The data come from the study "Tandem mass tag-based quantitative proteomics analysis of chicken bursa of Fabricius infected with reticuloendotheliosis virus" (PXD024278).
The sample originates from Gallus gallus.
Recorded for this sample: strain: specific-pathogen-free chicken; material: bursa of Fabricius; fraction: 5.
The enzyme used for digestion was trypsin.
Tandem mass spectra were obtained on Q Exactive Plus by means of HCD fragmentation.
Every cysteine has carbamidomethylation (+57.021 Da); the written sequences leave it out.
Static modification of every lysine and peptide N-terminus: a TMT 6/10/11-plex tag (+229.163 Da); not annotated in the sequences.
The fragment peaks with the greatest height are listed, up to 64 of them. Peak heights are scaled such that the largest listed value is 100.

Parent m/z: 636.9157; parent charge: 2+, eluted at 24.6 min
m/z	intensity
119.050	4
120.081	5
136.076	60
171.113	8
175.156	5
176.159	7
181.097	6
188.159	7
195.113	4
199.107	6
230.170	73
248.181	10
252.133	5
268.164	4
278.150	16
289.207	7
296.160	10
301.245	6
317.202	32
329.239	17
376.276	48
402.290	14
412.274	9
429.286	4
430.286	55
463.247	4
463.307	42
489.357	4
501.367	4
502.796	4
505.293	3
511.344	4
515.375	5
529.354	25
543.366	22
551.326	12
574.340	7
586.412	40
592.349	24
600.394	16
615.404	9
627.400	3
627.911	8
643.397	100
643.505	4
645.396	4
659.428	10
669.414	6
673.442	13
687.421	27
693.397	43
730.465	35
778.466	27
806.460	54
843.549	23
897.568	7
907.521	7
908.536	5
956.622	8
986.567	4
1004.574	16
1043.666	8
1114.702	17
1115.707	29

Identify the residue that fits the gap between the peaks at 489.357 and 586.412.
The spacing of 97.055 matches proline (P), whose residue mass is 97.053.

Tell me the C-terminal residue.
K (lysine).

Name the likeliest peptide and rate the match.
SIIGSPLK
Confidence in the match: 99%

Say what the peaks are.
376.276: y1
489.357: y2
586.412: y3
673.442: y4
730.465: y5
843.549: y6
956.622: y7
317.202: b1
430.286: b2
543.366: b3
600.394: b4
687.421: b5
897.568: b7
412.274: b2-H2O
669.414: b5-H2O
289.207: a1
402.290: a2
515.375: a3
659.428: a5
627.911: precursor-H2O++
230.170: intact tag

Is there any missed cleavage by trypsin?
There are none.

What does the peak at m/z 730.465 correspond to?
Identity of m/z 730.465: y5 - the last 5 residues (GSPLK), charge 1+.